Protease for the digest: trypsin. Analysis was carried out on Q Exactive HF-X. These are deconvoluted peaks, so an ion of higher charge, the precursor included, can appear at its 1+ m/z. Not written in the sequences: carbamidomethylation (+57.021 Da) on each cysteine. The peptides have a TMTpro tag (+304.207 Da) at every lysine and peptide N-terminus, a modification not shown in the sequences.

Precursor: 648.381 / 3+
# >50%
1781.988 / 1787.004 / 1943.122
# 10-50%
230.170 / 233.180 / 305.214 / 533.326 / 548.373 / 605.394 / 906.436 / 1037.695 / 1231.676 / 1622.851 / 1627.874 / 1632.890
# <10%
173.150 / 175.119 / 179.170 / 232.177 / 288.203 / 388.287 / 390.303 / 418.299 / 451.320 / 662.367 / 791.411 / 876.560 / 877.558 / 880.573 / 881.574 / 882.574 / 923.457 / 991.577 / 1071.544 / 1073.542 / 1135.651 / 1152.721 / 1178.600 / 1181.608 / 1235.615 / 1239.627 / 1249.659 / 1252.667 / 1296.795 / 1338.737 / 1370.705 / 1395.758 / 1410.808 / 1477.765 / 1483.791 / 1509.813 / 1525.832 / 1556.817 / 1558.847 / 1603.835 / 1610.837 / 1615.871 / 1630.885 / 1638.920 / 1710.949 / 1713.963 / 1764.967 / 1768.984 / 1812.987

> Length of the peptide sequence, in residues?
9 amino acid residues.

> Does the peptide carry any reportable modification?
No, none to report.

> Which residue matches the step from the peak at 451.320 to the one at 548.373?
The gap is 97.053, which matches proline (P), residue mass 97.053.

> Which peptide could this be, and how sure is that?
LDEEDKGPK
Probability: 0.99

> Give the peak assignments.
305.21 (whole tag); 390.30 (a1); 418.30 (b1); 451.32 (y1); 533.33 (b2); 548.37 (y2); 605.39 (y3); 662.37 (b3); 791.41 (b4); 906.44 (b5); 1037.70 (y4); 1152.72 (y5); 1338.74 (b6); 1395.76 (b7); 1410.81 (y7); 1525.83 (y8); 1943.12 (prec)

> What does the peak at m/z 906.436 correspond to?
At m/z 906.436: b5, corresponding to the first 5 residues (LDEED), charge 1+.